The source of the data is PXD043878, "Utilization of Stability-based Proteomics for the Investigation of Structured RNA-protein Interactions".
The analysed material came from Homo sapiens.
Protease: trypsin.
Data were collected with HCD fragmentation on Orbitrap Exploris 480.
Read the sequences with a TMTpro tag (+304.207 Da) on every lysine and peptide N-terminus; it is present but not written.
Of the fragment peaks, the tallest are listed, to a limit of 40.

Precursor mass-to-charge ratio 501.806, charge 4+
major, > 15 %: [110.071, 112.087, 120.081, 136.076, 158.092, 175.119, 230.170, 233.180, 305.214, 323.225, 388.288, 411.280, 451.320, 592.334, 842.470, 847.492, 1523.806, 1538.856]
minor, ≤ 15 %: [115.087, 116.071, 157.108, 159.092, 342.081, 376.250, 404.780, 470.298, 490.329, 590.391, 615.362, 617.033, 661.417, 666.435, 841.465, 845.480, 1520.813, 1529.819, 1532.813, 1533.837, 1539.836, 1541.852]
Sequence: AKMEDTLKR, 99%
Formula: C69[13C]21H157N17[15N]6O24S
Calculated mass: 2003.2019 Da
Protein match: Glycine--tRNA ligase (GARS1, P41250)
Protein's organism: Homo sapiens
Order taken from the database: E4-D5, T6-K8
Peaks accounted for: imm(R-NH3) (112.087) | y1-H2O (157.108) | y1-NH3 (158.092) | y1 (175.119) | cleaved tag (305.214) | b1 (376.250) | b2 2+ (404.780) | y4 2+ (411.280) | b3 2+ (470.298) | y2-NH3 (590.391) | b5 2+ (592.334)